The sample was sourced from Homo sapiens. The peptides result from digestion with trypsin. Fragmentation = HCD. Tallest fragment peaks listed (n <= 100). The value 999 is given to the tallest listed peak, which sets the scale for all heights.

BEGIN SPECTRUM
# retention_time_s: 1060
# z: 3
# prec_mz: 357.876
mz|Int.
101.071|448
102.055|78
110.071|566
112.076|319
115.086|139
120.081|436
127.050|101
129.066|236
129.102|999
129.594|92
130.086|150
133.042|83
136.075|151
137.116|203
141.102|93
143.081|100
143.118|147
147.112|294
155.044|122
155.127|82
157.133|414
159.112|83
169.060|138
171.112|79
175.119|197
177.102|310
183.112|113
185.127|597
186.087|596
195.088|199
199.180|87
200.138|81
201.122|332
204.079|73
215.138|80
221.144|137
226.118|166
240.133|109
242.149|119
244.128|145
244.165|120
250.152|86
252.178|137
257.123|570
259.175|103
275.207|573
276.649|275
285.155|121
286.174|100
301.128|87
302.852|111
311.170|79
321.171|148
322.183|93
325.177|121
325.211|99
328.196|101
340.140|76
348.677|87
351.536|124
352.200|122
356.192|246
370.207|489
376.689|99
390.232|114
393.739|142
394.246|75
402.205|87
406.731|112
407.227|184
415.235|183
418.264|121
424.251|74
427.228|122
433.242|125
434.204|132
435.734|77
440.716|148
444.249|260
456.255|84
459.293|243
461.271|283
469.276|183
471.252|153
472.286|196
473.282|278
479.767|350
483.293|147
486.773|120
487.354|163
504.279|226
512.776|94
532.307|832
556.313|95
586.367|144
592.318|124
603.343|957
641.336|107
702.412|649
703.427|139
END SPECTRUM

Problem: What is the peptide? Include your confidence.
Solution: IAGQVAAAN(+0.98)KK (prob. 0.99)

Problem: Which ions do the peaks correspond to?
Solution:
- y1-H2O, 129.102
- y6, 603.343
- y5, 532.307
- y7, 702.412
- b2, 185.127
- y2, 275.207
- int AGQ, 257.123
- b4, 370.207
- Q immonium, 101.071
- a2, 157.133
- y10²⁺, 479.767
- y1, 147.112
- y4, 461.271
- y9²⁺, 444.249
- int AGQV, 356.192
- y8-NH3²⁺, 407.227
- b5, 469.276
- y10-NH3²⁺, 471.252
- y1-NH3, 130.086
- precursor-NH3³⁺, 352.200
- int GQV, 285.155
- b3, 242.149
- y3, 390.232
- y2-NH3²⁺, 129.594
- y9-NH3²⁺, 435.734

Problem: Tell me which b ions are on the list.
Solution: b2, b3, b4 and b5.